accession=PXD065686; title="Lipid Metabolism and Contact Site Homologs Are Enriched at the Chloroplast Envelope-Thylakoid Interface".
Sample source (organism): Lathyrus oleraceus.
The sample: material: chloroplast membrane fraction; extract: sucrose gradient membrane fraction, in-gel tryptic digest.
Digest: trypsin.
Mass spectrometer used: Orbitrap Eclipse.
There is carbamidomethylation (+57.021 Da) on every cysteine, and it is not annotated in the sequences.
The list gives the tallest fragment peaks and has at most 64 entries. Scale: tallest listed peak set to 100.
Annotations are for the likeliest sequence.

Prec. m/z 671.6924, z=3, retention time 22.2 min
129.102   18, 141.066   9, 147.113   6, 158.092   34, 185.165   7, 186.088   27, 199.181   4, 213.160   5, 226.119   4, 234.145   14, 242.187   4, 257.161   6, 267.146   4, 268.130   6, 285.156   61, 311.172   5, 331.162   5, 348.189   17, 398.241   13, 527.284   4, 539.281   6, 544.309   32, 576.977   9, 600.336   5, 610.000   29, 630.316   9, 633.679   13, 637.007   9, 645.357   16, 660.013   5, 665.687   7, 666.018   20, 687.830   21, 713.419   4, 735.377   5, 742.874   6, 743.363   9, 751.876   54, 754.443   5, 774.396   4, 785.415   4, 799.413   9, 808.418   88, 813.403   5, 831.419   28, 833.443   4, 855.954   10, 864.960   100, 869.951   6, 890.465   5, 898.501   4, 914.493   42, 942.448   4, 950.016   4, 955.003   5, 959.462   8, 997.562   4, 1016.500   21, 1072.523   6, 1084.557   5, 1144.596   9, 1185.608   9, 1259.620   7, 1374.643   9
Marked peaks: 147.113 y1 +K, 234.145 y2 +S, 348.189 y3 +N, 544.309 y5 +PV, 645.357 y6 +T, 774.396 y7 +E, 831.419 y8 +G, 1016.500 y10 +GQ, 1144.596 y11 +K, 1259.620 y12 +D, 630.316 y12²⁺, 1374.643 y13 +D, 687.830 y13²⁺, 751.876 y14²⁺ +K, 808.418 y15²⁺ +L, 864.960 y16²⁺ +I, 576.977 y16³⁺, 914.493 y17²⁺ +V, 610.000 y17³⁺, 950.016 y18²⁺ +A, 633.679 y18³⁺, 186.088 b2 +NA, 285.156 b3 +V, 398.241 b4 +I, 754.443 b7 +LKD, 997.562 b9 +DK, 735.377 b14²⁺, 833.443 b16²⁺ +PV, 890.465 b17²⁺ +N, 129.102 y1-H2O, 331.162 y3-NH3, 527.284 y5-NH3, 813.403 y8-H2O, 942.448 y9-NH3, 742.874 y14-H2O²⁺, 743.363 y14-NH3²⁺, 799.413 y15-H2O²⁺, 855.954 y16-H2O²⁺, 267.146 b3-H2O, 268.130 b3-NH3, 158.092 a2, 257.161 a3, 665.687 prec-H2O³⁺, 666.018 prec-NH3³⁺, 185.165 VI-CO internal, 213.160 VI internal, 242.187 LK internal, 311.172 PVN internal
Call: NAVILKDDKGQGETPVNSK
Reliability: very high
Molecular formula: C85H145N25O31; Monoisotopic mass: 2012.0538 Da; Precursor error: +0.8 ppm; Intensity explained: 90%; Bonds covered: 16 of 18; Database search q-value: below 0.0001; From protein: Translation initiation factor IF-2, chloroplastic (KIW84_010146, A0A9D4YJ53); Residues: 287-305; Organism: Pisum sativum; Neutral mass: 2012.055 Da